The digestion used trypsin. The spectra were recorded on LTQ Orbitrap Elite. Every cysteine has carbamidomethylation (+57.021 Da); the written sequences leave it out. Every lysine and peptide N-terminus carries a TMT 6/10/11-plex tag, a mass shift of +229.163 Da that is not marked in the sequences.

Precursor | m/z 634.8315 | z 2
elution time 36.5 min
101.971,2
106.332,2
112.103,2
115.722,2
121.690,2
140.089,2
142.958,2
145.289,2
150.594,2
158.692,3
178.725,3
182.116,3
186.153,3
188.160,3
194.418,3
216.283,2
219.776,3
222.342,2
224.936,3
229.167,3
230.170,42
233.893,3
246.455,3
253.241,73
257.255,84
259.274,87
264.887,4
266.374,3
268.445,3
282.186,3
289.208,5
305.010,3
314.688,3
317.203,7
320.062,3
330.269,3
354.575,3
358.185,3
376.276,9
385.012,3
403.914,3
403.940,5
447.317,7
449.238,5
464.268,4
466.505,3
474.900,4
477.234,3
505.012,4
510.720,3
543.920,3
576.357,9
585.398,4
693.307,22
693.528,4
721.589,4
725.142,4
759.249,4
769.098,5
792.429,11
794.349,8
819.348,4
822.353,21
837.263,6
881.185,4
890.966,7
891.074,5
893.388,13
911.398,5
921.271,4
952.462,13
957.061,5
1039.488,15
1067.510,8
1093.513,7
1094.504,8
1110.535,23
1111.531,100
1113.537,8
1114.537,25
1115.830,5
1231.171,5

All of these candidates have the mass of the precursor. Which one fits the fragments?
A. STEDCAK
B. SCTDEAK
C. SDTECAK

Answer: B (SCTDEAK). The b and y ions that match come to 6 for A, 10 for B and 6 for C.

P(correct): 90%
Interpreted peaks: 230.170: cleaved tag; 289.208: a1; 317.203: b1; 376.276: y1; 447.317: y2; 449.238: a2; 477.234: b2; 576.357: y3; 693.307: b4; 792.429: y5; 822.353: b5; 893.388: b6; 952.462: y6